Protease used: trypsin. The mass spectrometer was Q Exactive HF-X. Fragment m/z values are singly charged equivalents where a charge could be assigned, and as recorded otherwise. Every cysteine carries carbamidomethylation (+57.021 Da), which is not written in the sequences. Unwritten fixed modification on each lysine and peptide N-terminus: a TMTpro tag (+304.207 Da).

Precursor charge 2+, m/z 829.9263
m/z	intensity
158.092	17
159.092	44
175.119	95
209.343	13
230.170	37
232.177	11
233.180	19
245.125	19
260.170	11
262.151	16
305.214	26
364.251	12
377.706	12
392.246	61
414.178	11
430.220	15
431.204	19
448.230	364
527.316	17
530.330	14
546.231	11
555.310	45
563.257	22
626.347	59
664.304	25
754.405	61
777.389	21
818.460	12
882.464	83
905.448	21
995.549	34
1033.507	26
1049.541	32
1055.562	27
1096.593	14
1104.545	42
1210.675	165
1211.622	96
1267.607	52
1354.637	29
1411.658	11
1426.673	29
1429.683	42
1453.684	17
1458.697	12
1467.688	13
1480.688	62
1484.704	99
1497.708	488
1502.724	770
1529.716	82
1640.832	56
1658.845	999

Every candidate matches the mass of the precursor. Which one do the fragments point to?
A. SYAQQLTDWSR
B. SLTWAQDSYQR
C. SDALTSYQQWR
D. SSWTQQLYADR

Answer: A

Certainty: confident, 99%
Assignments:
- y1, 175.119
- y2, 262.151
- y3, 448.230
- y4, 563.257
- y5, 664.304
- y6, 777.389
- y7, 905.448
- y8, 1033.507
- y9, 1104.545
- y10, 1267.607
- b1, 392.246
- b2, 555.310
- b3, 626.347
- b4, 754.405
- b5, 882.464
- b6, 995.549
- b7, 1096.593
- b8, 1211.622
- y1-NH3, 158.092
- y2-NH3, 245.125
- y3-H2O, 430.220
- y3-NH3, 431.204
- y4-NH3, 546.231
- a1, 364.251
- a2, 527.316
- precursor, 1658.845
- W immonium, 159.092
- tag ion, 305.214